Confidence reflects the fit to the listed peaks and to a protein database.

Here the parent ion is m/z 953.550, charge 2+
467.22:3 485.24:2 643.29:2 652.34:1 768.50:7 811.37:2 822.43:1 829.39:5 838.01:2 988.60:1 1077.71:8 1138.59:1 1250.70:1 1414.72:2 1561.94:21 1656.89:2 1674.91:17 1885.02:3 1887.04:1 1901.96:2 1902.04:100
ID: AC[+57.0215]IPGGSSVPIVPANLLLK (prob. 90%)
PTMs: carbamidomethylation on C2
Chemical formula: C86H148N22O24S
Theoretical neutral mass: 1905.0758 Da
Intensity explained: 27%
Source protein: NADH-quinone oxidoreductase subunit F (nuoF, A0A3M7TES4)
Protein's organism: Chryseobacterium nematophagum
Order taken from the database: A1-C2, P4-S7, S8-V9, P10-V12, P13-K19
Assigned peaks:
y7	768.50
y10	1077.71
y16	1561.94
y17++	838.01
b7	643.29
b9	829.39
b12	1138.59
b9-H2O	811.37
int PGGSSV	485.24

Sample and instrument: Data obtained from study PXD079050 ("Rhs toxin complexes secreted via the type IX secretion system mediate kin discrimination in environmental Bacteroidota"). Taxon: Chryseobacterium nematophagum. enzyme=trypsin. Note that the instrument was timsTOF HT.